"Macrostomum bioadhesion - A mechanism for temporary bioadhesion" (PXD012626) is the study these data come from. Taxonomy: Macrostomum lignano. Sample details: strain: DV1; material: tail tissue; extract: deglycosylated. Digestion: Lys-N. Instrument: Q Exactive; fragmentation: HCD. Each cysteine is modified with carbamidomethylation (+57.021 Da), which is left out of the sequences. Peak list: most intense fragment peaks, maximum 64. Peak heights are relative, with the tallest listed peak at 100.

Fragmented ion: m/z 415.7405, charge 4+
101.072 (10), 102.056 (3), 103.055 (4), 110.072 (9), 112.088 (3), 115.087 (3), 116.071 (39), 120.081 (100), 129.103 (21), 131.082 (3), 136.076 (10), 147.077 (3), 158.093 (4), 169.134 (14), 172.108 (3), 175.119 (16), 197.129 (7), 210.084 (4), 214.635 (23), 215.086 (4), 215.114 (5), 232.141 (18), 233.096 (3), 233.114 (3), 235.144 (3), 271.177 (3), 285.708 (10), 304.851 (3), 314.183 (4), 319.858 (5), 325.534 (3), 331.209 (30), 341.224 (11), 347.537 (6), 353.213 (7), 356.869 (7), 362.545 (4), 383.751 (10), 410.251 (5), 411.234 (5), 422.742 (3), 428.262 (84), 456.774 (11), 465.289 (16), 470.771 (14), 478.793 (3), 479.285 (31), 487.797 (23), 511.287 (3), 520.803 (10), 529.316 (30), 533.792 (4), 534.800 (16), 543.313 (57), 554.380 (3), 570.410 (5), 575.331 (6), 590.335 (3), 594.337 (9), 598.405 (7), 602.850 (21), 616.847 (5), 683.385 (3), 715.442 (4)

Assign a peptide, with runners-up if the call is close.
KTRSSRAGLQFPVGR - almost certain, 99%

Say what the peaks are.
y1 = 175.119, y2 = 232.141, y3 = 331.209, y4 = 428.262, y4++ = 214.635, y5 = 575.331, y11++ = 594.337, y14+++ = 511.287, b8++ = 422.742, b9++ = 479.285, b9+++ = 319.858, b10++ = 543.313, b10+++ = 362.545, b11++ = 616.847, y1-NH3 = 158.093, y2-NH3 = 215.114, y3-NH3 = 314.183, y4-H2O = 410.251, b9-NH3++ = 470.771, b10-NH3++ = 534.800, prec-H2O++++ = 411.234, int. PV-CO = 169.134, int. PV = 197.129, immonium Q = 101.072, immonium R-NH3 = 112.088, immonium F = 120.081

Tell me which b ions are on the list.
b8, b9, b10 and b11.